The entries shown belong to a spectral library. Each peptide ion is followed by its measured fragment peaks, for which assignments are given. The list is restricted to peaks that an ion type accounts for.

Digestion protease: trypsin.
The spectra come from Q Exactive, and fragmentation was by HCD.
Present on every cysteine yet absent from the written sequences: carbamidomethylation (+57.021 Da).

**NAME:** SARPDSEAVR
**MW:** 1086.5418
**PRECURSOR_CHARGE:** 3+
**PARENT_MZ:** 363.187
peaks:
84.045[28] immonium E-H2O
102.055[48] immonium E
131.081[49] a2
158.092[15] b3^2
159.076[18] b2
171.112[9] AV internal
175.118[64] y1
274.186[46] y2
315.176[24] b3
345.223[100] y3
369.187[13] RPD internal
387.187[13] y7^2
440.223[12] ARPD internal
465.242[35] y8^2
474.264[21] y4
491.755[29] y9-H2O^2
500.759[60] y9^2
527.258[57] b5
561.295[12] y5
596.273[14] b6-H2O
614.288[29] b6
743.330[13] b7
773.379[13] y7
Conf.: 0.99